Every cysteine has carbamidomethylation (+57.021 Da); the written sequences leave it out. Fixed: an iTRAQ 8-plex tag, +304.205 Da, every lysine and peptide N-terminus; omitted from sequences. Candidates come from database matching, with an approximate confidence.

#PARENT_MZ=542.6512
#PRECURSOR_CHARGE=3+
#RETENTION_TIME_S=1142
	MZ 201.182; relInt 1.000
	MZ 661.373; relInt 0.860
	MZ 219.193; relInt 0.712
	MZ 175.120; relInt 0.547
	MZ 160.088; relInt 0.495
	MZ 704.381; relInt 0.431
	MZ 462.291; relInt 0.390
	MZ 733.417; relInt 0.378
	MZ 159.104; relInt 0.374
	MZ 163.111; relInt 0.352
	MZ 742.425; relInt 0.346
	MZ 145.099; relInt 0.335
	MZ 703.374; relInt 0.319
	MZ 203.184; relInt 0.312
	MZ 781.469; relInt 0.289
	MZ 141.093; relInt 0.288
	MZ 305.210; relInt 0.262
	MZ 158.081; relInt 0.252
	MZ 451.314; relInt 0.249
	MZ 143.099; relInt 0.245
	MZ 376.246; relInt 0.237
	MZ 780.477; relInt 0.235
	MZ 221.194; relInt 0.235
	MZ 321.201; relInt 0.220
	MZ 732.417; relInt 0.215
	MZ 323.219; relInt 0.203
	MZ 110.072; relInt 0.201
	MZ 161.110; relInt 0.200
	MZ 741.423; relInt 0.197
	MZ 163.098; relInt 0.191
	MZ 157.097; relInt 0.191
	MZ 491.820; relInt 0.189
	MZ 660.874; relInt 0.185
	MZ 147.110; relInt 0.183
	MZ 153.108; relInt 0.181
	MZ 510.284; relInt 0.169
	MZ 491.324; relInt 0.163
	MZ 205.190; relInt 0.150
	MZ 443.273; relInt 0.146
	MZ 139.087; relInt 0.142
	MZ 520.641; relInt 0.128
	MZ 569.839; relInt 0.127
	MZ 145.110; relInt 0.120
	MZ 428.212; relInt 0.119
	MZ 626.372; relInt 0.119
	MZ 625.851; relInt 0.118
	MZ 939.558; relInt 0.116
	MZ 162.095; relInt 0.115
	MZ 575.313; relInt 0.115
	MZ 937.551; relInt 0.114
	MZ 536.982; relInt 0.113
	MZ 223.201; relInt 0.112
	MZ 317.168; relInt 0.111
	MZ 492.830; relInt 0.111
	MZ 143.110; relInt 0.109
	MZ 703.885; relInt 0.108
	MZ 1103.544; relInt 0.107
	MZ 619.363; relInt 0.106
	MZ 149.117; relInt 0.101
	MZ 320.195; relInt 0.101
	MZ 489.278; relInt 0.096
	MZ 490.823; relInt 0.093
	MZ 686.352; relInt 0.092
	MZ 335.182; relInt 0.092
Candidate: AKDQSLAER (0.90)
Modified residues: only the fixed ones | Monoisotopic mass: 1624.9358 Da | Share of listed intensity explained: 16% | Bonds covered: 6 of 8 | Protein match: Putative RNA-binding protein Nova-1 isoform X2 (C7M84_008545, A0A423T997) | Measured neutral mass: 1624.932 Da | Residues the ladder does not order: K2-D3, A7-E8
Marked peaks:
* 175.120 = y1
* 575.313 = y5
* 703.374 = y6
* 625.851 = y8++
* 376.246 = b1
* 462.291 = b3++
* 569.839 = b5++
* 626.372 = b6++
* 686.352 = y6-NH3
* 536.982 = precursor-NH3+++
* 305.210 = whole tag

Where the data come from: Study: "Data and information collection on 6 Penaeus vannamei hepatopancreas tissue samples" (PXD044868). Biological source: Penaeus vannamei. Shrimp (Penaeus vannamei) were injected with dsRNA against interferon regulatory factor (PvIRF) or control EGFP dsRNA, then infected with white spot syndrome virus 12 h later. Hepatopancreas was collected 12 h after infection, pooled into three subgroups per group, and profiled by iTRAQ quantitative proteomics. Sample details: material: hepatopancreas; treatment: white spot syndrome virus infection; time: 12 h post infection. Peptides were produced with trypsin as the protease. MS used: Q Exactive HF.